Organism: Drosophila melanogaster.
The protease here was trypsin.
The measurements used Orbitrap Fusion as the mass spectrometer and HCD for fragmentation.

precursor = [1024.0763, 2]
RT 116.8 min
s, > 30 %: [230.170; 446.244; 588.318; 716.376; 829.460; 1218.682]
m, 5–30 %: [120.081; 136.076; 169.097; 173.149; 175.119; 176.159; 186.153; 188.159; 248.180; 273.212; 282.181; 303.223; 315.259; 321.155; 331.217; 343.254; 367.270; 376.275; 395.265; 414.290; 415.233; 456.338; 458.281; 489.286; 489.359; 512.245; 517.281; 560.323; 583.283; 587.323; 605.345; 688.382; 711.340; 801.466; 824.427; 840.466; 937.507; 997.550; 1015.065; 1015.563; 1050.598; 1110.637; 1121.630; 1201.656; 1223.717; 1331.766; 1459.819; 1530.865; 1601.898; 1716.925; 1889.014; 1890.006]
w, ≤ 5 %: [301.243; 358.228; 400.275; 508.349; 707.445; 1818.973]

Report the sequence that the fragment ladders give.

The precursor has m/z 1024.0763 and charge 2+, which gives a neutral mass of 2046.138 Da.

y fragments, read from the C-terminus, starting with one water and one proton (19.018):
y1 175.119: +156.101 = R
y 512.245: +337.126 = a gap (residues unknown)
y 583.283: +71.038 = A
y 711.340: +128.057 = Q
y 824.427: +113.087 = L/I
y 937.507: +113.080 = L/I
y 1050.598: +113.091 = L/I
y 1121.630: +71.032 = A
y 1218.682: +97.052 = P
y 1331.766: +113.084 = L/I
y 1459.819: +128.053 = Q
y 1530.865: +71.046 = A
y 1601.898: +71.033 = A
y 1716.925: +115.027 = D
Last y ion to MH+: 330.22 = T with the terminal +229.16

The b ions, taken from the N-terminus, build up from a proton (1.007):
b1 331.217: +330.210 = T with the terminal +229.16
b2 446.244: +115.027 = D
b3 517.281: +71.037 = A
b4 588.318: +71.037 = A
b5 716.376: +128.058 = Q
b6 829.460: +113.084 = L/I
b8 997.550: +168.090 = a gap that fits A + P (order open)
b9 1110.637: +113.087 = L/I
b10 1223.717: +113.080 = L/I

That gives [+229.1629]-TDAAQLPALLLQA<337.126>R; these steps do not settle the rest. Any L could be I.

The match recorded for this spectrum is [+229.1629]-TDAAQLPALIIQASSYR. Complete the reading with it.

Gap 337.126 -> SSY (337.127)
Its calculated mass is 2046.131 Da, and the precursor gives 2046.138.

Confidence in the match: 99%
Annotated peaks: 175.119 y1, 512.245 y4, 583.283 y5, 711.340 y6, 824.427 y7, 937.507 y8, 1050.598 y9, 1121.630 y10, 1218.682 y11, 1331.766 y12, 1459.819 y13, 1530.865 y14, 1601.898 y15, 1716.925 y16, 331.217 b1, 446.244 b2, 517.281 b3, 588.318 b4, 716.376 b5, 829.460 b6, 997.550 b8, 1110.637 b9, 1223.717 b10, 321.155 y2-NH3, 1201.656 y11-NH3, 303.223 a1, 489.286 a3, 560.323 a4, 688.382 a5, 801.466 a6, 1015.065 parent-H2O²⁺, 1015.563 parent-NH3²⁺, 169.097 internal PA, 282.181 internal LPA, 395.265 internal LPAL, 508.349 internal PALII, 136.076 immonium Y, 230.170 whole tag